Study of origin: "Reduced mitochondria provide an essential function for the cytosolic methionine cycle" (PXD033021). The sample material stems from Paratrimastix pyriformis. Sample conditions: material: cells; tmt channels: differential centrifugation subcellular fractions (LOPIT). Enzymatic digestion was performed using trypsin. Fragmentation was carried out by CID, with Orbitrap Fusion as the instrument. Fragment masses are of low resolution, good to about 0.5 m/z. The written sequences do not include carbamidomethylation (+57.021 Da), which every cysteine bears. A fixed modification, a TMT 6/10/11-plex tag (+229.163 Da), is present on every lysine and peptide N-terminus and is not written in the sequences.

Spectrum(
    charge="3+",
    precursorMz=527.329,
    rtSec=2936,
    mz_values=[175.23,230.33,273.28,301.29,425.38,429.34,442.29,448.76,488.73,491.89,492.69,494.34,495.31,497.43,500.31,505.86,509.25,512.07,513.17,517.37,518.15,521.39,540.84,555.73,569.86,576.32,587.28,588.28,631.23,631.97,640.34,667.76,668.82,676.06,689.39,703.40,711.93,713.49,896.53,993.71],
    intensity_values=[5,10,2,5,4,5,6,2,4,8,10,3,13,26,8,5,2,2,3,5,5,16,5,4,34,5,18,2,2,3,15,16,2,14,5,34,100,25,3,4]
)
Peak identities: 175.23 -> y1 +R; 442.29 -> y4 +PVA; 896.53 -> y6 +PK; 448.76 -> y6²⁺; 993.71 -> y7 +P; 497.43 -> y7²⁺; 540.84 -> y8²⁺ +S; 576.32 -> y9²⁺ +A; 640.34 -> y10²⁺ +Q; 301.29 -> b1 +A; 429.34 -> b2 +Q; 500.31 -> b3 +A; 587.28 -> b4 +S; 569.86 -> b7²⁺ +PPK; 667.76 -> b9²⁺ +PV; 703.40 -> b10²⁺ +A; 425.38 -> y4-NH3; 273.28 -> a1; 521.39 -> precursor-H2O³⁺; 588.28 -> b4 M+1
Proposed sequence: AQASPPKPVAR, probability 99%
PTMs: only the fixed ones; Calculated monoisotopic mass: 1578.9612 Da; Explained intensity: 49%; Species: Paratrimastix pyriformis; Observed mass: 1578.965 Da; Residues whose order the peaks leave open: P6-K7, P8-V9